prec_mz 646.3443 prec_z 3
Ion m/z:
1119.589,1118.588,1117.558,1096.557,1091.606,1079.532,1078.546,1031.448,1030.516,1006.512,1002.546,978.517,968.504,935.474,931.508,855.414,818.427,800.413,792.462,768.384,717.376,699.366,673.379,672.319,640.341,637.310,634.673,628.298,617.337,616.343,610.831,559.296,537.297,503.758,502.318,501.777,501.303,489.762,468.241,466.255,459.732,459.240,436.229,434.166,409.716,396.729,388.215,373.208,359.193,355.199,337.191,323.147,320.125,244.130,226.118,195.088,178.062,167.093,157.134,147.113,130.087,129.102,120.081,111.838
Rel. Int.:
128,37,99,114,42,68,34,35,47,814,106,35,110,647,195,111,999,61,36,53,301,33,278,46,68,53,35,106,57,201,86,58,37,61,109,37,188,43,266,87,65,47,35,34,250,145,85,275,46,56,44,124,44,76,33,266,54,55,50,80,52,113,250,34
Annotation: 120.081 [F immonium], 129.102 [y1-H2O], 130.087 [y1-NH3], 147.113 [y1], 244.130 [internal DK], 320.125 [internal GFD], 337.191 [b6^2], 355.199 [y3-H2O], 359.193 [y6^2], 373.208 [y3], 409.716 [y7^2], 434.166 [internal NGFD], 459.240 [b8-H2O^2], 459.732 [b8-NH3^2], 466.255 [y8^2], 468.241 [b8^2], 501.303 [y4], 501.777 [y9^2], 502.318 [b4], 503.758 [b9^2], 559.296 [y10^2], 610.831 [b11^2], 640.341 [prec-H2O^3], 673.379 [b6], 699.366 [y6-H2O], 717.376 [y6], 800.413 [y7-H2O], 818.427 [y7], 931.508 [y8], 935.474 [b8], 978.517 [a9], 1002.546 [y9], 1006.512 [b9], 1091.606 [a10], 1119.589 [b10]
Proposed peptide: FRVVNGFDAITTDKPEK (very strong)
Mods: none
Formula: C87H137N23O27
Calculated mass: 1936.0054 Da
Precursor error: +2.9 ppm
Intensity explained: 73%
Cleavages seen: 10 of 16
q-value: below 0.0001
Neutral mass: 1936.011 Da
Order not fixed by the main ion series: F1-V4, N5-G6, T12-D13, P15-E16

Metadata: Species in the dataset: Cellulophaga lytica and Pseudosulfitobacter pseudonitzschiae. Conditions of this sample: material: cells from agar colonies; medium: RMAR agar (1.2% agar). Cleavage enzyme: trypsin. MS instrument: Orbitrap Exploris 480 | fragmentation: HCD.